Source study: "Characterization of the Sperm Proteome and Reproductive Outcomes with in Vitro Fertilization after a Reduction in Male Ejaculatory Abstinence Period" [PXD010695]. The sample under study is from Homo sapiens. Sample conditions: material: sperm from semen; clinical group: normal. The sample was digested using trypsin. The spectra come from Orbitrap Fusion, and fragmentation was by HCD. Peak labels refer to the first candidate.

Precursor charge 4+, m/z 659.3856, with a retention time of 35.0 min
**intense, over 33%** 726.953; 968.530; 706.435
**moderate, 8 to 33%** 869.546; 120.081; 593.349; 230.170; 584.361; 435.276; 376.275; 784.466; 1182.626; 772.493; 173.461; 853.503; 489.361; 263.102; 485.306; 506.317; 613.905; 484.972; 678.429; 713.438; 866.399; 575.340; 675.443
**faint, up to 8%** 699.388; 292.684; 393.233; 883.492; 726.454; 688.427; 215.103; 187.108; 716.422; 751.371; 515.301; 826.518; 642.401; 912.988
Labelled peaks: 376.275: y1 +K[+229.1629], 489.361: y2 +L, 675.443: y3 +W, 772.493: y4 +P, 869.546: y5 +P, 435.276: y5++, 613.905: y6++ +K[+229.1629], 678.429: y7++ +E, 726.953: y8++ +P, 484.972: y8+++, 784.466: y9++ +D, 393.233: b1 +[+229.1629]-Y, 506.317: b2 +L, 593.349: b3 +S, 706.435: b4 +L, 853.503: b5 +F, 968.530: b6 +D, 1182.626: b8 +VD, 883.492: b11++ +PEK[+229.1629], 575.340: b3-H2O, 688.427: b4-H2O, 187.108: internal DV-CO, 215.103: internal DV, 263.102: internal FD, 584.361: internal PEK[+229.1629], 699.388: internal DPEK[+229.1629], 120.081: immonium F, 230.170: cleaved tag, 485.306: y8+++ isotope
Shortlist:
- [+229.1629]-YLSLFDVDPEK[+229.1629]PPWLK[+229.1629] (99%)
Monoisotopic mass: 2633.5077 Da
Precursor error: +2.1 ppm
Backbone bonds with an ion: 15 of 15
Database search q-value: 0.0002
From protein: Fibrous sheath-interacting protein 2 (FSIP2, Q5CZC0)
Residues: 1232-1247
Neutral mass: 2633.513 Da